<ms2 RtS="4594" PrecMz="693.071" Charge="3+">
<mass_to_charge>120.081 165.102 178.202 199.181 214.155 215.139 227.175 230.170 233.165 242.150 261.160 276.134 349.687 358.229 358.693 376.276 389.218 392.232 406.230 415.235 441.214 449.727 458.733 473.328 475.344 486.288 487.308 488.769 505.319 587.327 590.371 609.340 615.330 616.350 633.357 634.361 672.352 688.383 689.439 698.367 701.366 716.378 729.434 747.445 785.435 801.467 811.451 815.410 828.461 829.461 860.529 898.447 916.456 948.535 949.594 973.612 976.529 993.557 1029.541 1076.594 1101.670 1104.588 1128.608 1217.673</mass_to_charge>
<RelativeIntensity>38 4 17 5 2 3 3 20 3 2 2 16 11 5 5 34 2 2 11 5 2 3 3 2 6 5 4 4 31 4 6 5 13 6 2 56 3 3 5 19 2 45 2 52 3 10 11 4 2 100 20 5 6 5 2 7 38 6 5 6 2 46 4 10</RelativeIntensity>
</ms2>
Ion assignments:
376.276  y1 +K[+229.1629]
505.319  y2 +E
634.361  y3 +E
747.445  y4 +I
860.529  y5 +L
973.612  y6 +L
487.308  y6^2+
1101.670  y7 +Q
358.229  b1 +[+229.1629]-Q
486.288  b2 +Q
615.330  b3 +E
716.378  b4 +T
829.461  b5 +L
976.529  b6 +F
1104.588  b7 +Q
1217.673  b8 +L
616.350  y3-H2O
729.434  y4-H2O
698.367  b4-H2O
811.451  b5-H2O
688.383  a4
801.467  a5
948.535  a6
1076.594  a7
199.181  int(LL-CO)
214.155  int(QL-CO)
215.139  int(TL)
227.175  int(LL)
233.165  int(LF-CO)
242.150  int(QL)
261.160  int(LF)
276.134  int(FQ)
389.218  int(LFQ)
120.081  imm. F
230.170  cleaved tag
Putative peptide: [+229.1629]-QQETLFQLLIEEK[+229.1629] (confident)
Modified residues: a TMT 6/10/11-plex tag on the N-terminus and a TMT 6/10/11-plex tag on K13
Formula: C89[13C]8H159N19[15N]2O28
Matched intensity: 82%
Bonds covered: 12 of 12
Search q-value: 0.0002
Neutral mass: 2076.191 Da
Stretches of unproven order: none

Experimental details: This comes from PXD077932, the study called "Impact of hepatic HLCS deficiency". In terms of species, the sample is from Mus musculus. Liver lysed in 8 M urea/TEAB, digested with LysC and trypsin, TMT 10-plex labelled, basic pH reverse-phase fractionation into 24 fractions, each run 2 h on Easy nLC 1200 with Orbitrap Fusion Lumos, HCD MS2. Peptides were generated by digestion with trypsin. MS instrument: Orbitrap Fusion Lumos | fragmentation: HCD.